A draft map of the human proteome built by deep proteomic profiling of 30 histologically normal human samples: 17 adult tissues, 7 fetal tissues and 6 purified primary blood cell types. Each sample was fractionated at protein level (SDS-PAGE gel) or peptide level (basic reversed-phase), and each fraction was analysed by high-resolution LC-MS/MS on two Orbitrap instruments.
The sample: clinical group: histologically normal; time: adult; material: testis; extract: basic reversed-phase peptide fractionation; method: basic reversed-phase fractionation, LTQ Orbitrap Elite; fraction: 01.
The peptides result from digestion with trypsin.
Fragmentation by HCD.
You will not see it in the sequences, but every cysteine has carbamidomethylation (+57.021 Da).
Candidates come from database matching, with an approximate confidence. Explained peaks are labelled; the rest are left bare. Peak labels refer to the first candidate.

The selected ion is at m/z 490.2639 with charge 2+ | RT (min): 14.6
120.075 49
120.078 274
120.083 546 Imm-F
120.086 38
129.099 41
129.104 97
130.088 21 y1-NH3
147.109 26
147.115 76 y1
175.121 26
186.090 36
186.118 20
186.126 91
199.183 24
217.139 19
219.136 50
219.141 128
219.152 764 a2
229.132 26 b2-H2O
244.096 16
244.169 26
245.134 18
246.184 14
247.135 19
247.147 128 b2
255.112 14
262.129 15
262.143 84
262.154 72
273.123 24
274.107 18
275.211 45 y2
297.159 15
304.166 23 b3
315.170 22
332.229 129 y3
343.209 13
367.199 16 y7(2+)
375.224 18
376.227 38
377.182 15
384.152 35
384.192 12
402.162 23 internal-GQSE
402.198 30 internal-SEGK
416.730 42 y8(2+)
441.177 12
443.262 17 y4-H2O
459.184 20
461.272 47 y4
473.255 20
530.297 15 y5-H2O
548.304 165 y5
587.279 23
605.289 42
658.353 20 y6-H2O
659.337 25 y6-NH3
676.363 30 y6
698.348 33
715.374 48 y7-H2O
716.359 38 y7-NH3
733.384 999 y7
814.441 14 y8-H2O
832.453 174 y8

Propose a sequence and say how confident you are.
FVGQSEGKK
Est. probability: 99%

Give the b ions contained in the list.
b2 and b3.

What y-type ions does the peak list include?
y1, y2, y3, y4, y5, y6, y7 and y8.

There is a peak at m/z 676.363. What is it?
m/z 676.363 = y6; the last 6 residues (QSEGKK), charge 1+.

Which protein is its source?
SAFB-like transcription modulator (SLTM, Q9NWH9), residues 796 to 804.